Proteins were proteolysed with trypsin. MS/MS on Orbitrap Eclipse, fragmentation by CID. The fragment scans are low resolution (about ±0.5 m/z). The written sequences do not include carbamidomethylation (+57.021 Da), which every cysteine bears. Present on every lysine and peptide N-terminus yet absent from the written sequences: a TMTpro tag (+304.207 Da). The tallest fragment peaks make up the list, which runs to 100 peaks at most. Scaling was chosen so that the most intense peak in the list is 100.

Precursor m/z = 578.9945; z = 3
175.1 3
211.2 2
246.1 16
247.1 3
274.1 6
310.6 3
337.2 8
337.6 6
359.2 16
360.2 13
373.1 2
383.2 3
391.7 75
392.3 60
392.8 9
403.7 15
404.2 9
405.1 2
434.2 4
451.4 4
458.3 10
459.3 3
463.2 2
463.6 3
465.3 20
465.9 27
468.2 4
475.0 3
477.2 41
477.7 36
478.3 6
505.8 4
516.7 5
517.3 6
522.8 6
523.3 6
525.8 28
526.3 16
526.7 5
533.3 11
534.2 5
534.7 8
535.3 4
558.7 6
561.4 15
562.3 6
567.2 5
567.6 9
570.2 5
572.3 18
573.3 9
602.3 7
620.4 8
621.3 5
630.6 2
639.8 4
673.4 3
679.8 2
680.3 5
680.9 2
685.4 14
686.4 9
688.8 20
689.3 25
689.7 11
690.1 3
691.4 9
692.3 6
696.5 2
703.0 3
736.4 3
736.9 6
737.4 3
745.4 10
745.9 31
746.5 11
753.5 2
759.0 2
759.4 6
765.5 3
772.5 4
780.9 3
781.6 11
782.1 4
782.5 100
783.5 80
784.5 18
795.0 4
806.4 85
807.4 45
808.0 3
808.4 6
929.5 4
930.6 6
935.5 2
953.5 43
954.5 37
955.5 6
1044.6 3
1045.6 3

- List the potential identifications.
  EVSADFPINVLAR, high

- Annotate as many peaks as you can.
  175.1 [y1], 246.1 [y2], 359.2 [y3], 391.7 [y7 2+], 403.7 [b5 2+], 434.2 [b1], 458.3 [y4], 459.3 [y4 M+1], 465.3 [y8 2+], 477.2 [b6 2+], 522.8 [y9 2+], 525.8 [b7 2+], 533.3 [b2], 534.2 [b2 M+1], 572.3 [y5], 573.3 [y5 M+1], 620.4 [b3], 673.4 [b4-H2O], 685.4 [y6], 689.3 [b10 2+], 691.4 [b4], 745.9 [b11 2+], 780.9 [b12 2+], 782.5 [y7], 806.4 [b5], 807.4 [b5 M+1], 929.5 [y8], 953.5 [b6], 1044.6 [y9], 1045.6 [y9 M+1]

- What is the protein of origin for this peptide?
  Putative cytochrome P450 hydroxylase (KY5_2597, A0A291Q7Z9), residues 148 to 160.

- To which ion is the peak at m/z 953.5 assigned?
  m/z 953.5 is due to b6, that is, the first 6 residues (EVSADF), charge 1+.

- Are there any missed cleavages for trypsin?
  The peptide contains none.

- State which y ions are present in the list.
  y1, y2, y3, y4, y5, y6, y7, y8 and y9.